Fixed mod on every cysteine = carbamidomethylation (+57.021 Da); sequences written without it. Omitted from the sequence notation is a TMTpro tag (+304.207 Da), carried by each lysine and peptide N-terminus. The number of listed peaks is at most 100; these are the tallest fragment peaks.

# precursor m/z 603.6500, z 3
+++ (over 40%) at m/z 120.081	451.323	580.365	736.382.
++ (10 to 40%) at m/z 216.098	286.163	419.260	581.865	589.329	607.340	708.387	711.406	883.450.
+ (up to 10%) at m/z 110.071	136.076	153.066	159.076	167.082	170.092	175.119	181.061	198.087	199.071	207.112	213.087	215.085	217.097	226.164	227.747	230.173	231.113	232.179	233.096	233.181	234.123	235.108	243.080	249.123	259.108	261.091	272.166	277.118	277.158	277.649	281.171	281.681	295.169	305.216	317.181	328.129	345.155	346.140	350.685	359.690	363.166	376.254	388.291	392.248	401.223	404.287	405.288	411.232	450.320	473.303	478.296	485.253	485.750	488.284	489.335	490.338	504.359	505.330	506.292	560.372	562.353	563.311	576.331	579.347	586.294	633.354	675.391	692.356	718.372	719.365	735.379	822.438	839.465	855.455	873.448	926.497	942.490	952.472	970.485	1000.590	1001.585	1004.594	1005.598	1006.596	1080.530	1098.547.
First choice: NSTEFSQMEK
P(correct): 99%
Share of listed intensity explained: 76%
Bond coverage: 9 of 9
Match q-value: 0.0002
Taxon: Homo sapiens
Neutral mass: 1807.928 Da
Stretches of unproven order: none
Ions assigned: immonium F = 120.081, internal SQ-H2O = 198.087, internal FS-CO = 207.112, internal SQ = 216.098, internal FS-H2O = 217.097, y1²⁺ = 226.164, internal ME-CO = 233.096, internal FS = 235.108, internal ME-H2O = 243.080, internal EF-CO = 249.123, internal EF-H2O = 259.108, internal ME = 261.091, internal EF = 277.118, y2-H2O²⁺ = 281.681, tag ion = 305.216, internal FSQ-H2O = 345.155, internal FSQ = 363.166, y4-H2O²⁺ = 411.232, b1 = 419.260, y1 = 451.323, a2 = 478.296, b2-H2O = 488.284, b2 = 506.292, y2-H2O = 562.353, a3 = 579.347, y2 = 580.365, b3-H2O = 589.329, b3 = 607.340, a4 = 708.387, y3 = 711.406, b4-H2O = 718.372, b4 = 736.382, y4-NH3 = 822.438, y4 = 839.465, a5 = 855.455, b5 = 883.450, y5 = 926.497, a6 = 942.490, b6-H2O = 952.472, b6 = 970.485, b7-H2O = 1080.530, b7 = 1098.547

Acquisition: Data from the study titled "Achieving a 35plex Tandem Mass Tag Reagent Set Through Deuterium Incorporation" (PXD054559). Species of origin: Homo sapiens. Sample conditions: material: cells. The proteins had been digested by trypsin. Spectra were acquired by HCD fragmentation.